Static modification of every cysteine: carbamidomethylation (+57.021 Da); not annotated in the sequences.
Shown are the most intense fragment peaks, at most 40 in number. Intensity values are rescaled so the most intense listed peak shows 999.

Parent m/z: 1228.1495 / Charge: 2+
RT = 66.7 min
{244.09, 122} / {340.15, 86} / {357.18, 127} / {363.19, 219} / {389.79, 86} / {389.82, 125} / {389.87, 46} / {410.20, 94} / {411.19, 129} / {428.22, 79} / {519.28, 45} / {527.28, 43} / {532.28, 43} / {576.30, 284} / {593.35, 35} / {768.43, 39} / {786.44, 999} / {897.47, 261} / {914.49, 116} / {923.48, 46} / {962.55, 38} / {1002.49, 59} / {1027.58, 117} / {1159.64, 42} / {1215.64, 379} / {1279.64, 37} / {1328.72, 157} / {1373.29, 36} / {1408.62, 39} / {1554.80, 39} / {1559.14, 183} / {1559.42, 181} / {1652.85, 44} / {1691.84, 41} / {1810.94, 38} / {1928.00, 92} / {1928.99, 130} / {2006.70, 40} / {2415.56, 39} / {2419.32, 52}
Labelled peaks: {"786.44": "y8", "1215.64": "y12", "576.30": "y6", "897.47": "y9-17", "363.19": "y3", "1328.72": "y13", "411.19": "b4-17", "357.18": "b3", "244.09": "b2", "1027.58": "y10", "914.49": "y9", "410.20": "b4-18", "340.15": "b3-17", "428.22": "b4", "519.28": "y5", "527.28": "b5", "768.43": "y8-18", "1810.94": "y18-17"}
Sequence: QDIAVTGSLNQLGMIQPIGGVSEK (confidence 99%)
Modified residues: none | Molecular formula: C105H179N29O36S | Mass error: +2.3 ppm | Bond coverage: 12 of 23 | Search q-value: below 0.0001 | Order not fixed by the main ion series: Q1-D2, T6-Q11, G13-M14, P17-I18, G20-V21, S22-K24

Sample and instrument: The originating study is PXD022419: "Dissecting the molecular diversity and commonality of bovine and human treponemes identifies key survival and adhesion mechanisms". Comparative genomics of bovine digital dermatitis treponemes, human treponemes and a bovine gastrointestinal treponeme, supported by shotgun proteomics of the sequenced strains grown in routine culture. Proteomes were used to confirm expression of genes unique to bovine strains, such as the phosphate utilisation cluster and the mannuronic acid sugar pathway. Peptides were generated by digestion with trypsin. The measurements were made on Q Exactive.